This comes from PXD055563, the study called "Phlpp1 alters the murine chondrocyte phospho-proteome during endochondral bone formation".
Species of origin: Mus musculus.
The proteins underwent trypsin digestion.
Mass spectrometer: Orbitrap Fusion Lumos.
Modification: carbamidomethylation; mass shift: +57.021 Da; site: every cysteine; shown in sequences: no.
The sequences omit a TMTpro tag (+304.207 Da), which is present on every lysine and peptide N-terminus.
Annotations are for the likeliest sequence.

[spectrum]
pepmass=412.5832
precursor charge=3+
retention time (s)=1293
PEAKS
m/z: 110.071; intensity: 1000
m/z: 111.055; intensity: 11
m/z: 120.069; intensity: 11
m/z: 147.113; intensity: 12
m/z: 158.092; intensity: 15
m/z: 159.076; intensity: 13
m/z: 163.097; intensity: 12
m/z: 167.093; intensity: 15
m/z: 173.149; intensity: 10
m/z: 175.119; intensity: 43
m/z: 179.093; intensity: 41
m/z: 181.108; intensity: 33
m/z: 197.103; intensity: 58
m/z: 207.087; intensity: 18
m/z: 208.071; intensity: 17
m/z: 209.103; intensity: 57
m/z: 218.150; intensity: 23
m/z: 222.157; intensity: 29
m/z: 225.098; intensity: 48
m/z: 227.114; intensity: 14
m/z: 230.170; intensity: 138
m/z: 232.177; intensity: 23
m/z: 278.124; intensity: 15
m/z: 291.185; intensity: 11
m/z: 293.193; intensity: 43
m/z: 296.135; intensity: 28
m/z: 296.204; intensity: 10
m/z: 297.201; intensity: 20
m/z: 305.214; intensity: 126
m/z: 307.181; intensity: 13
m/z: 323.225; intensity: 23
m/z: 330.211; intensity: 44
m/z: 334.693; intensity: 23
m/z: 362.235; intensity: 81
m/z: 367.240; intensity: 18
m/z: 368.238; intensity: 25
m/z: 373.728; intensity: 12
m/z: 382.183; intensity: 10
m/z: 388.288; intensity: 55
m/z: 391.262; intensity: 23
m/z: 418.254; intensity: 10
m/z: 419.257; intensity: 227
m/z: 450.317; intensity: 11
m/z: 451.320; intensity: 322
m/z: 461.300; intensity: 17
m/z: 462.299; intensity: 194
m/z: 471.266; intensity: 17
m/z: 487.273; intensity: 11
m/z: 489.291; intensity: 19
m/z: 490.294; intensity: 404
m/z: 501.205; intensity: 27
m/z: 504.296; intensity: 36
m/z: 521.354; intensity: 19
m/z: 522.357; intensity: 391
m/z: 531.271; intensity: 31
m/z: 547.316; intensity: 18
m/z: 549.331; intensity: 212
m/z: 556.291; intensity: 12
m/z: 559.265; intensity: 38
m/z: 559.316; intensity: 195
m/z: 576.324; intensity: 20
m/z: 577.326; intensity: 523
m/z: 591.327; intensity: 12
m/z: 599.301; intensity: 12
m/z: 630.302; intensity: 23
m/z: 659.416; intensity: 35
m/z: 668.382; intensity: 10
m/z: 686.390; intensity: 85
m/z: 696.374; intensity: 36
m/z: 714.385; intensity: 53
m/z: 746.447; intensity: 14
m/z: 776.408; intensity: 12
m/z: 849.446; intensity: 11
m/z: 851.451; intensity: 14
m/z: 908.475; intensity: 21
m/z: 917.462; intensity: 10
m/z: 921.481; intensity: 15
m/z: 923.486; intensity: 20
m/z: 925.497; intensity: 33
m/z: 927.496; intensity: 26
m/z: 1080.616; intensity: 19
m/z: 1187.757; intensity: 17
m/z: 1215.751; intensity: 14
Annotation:
* 451.320 = y1
* 522.357 = y2
* 659.416 = y3
* 330.211 = y3²⁺
* 746.447 = y4
* 373.728 = y4²⁺
* 362.235 = b1
* 419.257 = b2
* 490.294 = b3
* 577.326 = b4
* 714.385 = b5
* 559.316 = b4-H2O
* 696.374 = b5-H2O
* 391.262 = a2
* 462.299 = a3
* 549.331 = a4
* 686.390 = a5
* 159.076 = AS internal
* 181.108 = HA-CO internal
* 197.103 = SH-CO internal
* 207.087 = SH-H2O internal
* 209.103 = HA internal
* 225.098 = SH internal
* 278.124 = ASH-H2O internal
* 296.135 = ASH internal
* 110.071 = immonium H
* 305.214 = whole tag
Interpretation: GGASHAK (very strong, 99%)
Mods: only the fixed ones | Elemental formula: C41[13C]14H92N12[15N]4O15 | Theoretical neutral mass: 1234.7279 Da | Source protein: Small ribosomal subunit protein uS12 (Rps23, P62267) | Location: 42-48 | Taxon: Mus musculus | Observed mass: 1234.728 Da | Residues whose order the peaks leave open: none